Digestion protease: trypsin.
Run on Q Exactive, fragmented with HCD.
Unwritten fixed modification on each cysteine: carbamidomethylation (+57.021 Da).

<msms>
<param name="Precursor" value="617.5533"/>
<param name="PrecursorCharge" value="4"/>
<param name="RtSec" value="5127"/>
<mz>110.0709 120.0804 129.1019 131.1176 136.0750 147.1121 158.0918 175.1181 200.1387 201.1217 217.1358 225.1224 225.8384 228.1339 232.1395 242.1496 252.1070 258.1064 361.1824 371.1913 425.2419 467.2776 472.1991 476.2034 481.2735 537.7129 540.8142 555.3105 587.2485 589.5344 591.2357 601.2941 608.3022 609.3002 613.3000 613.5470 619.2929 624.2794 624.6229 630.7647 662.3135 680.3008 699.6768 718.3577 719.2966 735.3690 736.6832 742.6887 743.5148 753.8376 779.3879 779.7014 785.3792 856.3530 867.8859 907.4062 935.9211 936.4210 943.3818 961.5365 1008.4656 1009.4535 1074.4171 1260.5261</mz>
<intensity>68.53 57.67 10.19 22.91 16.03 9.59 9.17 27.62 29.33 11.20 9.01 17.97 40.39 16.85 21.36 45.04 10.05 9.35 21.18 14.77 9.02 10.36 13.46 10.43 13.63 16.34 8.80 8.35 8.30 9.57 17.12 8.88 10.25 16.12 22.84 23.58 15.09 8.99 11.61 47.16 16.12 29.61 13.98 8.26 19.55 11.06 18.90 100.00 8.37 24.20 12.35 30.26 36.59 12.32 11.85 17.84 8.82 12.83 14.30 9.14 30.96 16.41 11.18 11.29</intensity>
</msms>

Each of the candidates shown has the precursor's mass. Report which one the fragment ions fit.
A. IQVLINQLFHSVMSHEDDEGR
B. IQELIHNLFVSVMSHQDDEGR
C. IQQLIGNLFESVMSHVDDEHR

B, IQELIHNLFVSVMSHQDDEGR.

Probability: 99%
Peaks accounted for: 742.6887 -> y19³⁺; 110.0709 -> immonium H; 120.0804 -> immonium F; 630.7647 -> y11²⁺; 242.1496 -> b2; 785.3792 -> y20³⁺; 680.3008 -> y12²⁺; 200.1387 -> internal NL-CO; 175.1181 -> y1; 753.8376 -> y13²⁺; 613.5470 -> prec-NH3⁴⁺ 13C; 613.3000 -> prec-NH3⁴⁺; 232.1395 -> y2; 361.1824 -> y3; 719.2966 -> y6; 225.1224 -> b2-NH3; 591.2357 -> y5; 228.1339 -> internal NL; 537.7129 -> y9²⁺; 371.1913 -> b3; 943.3818 -> y8; 699.6768 -> y18³⁺; 481.2735 -> b8²⁺; 472.1991 -> y8²⁺; 936.4210 -> y16²⁺ 13C; 856.3530 -> y7; 1260.5261 -> y11; 1074.4171 -> y9; 476.2034 -> y4; 252.1070 -> internal HN; 258.1064 -> internal QE; 158.0918 -> y1-NH3; 961.5365 -> b8; 624.2794 -> y16³⁺; 935.9211 -> y16²⁺; 587.2485 -> y10²⁺